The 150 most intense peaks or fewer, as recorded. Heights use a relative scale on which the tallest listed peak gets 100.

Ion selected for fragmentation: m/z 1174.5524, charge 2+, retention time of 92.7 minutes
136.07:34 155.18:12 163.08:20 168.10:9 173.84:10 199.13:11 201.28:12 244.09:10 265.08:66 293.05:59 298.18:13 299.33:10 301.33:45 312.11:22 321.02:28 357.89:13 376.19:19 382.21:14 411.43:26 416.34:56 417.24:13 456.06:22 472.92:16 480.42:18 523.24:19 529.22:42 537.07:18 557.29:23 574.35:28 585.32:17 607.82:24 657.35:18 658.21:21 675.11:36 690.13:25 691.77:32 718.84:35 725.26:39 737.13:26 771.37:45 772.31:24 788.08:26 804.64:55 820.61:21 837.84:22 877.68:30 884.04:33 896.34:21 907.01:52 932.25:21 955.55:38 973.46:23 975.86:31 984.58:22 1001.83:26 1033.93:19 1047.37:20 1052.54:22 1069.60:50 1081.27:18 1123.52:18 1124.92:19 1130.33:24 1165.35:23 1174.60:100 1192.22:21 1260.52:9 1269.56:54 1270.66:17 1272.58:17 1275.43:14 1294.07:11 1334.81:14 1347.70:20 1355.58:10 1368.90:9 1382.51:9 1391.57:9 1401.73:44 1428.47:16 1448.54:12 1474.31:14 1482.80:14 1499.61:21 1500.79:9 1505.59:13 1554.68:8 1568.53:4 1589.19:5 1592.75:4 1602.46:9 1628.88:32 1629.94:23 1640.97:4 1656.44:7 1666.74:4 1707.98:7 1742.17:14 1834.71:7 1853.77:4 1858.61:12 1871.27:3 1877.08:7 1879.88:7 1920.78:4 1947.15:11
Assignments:
244.09 y2+
265.08 a2+
293.05 b2+
301.33 y3+
416.34 y4+
417.24 y4+ M+1
456.06 b3+
529.22 y5+
557.29 b4+
657.35 y7+
771.37 y8+
772.31 y8+ M+1
896.34 y17++
955.55 y10+
1069.60 y11+
1165.35 p-H2O++
1269.56 y13+
1270.66 y13+ M+1
1482.80 y15-NH3+
1499.61 y15+
1500.79 y15+ M+1
1628.88 y16+
1629.94 y16+ M+1
Candidate sequences:
* YEYTYETESLNALNGAIN(+0.98)GPK 0.99
Molecular formula: C104H154N24O38 | Calculated monoisotopic mass: 2347.0856 Da | Mass error: +2.0 ppm | Share of listed intensity explained: 32% | Bonds covered: 14 of 20 | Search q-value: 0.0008 | Protein: Apolipoprotein Bb, tandem duplicate 1 isoform X1 (apobb.1, A0A8M2B7H0) | Residues: 38-58 | Protein's organism: Danio rerio | Order taken from the database: Y1-E2, T7-E8, S9-L10, A12-L13, G15-A16, P20-K21

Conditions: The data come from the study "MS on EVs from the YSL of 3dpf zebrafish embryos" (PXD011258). Sample from Danio rerio. Conditions of this sample: material: extracellular vesicles. The proteins were cleaved with trypsin. Which instrument and fragmentation? LTQ Orbitrap and HCD. MS2 resolution: low (0.5 m/z tolerance).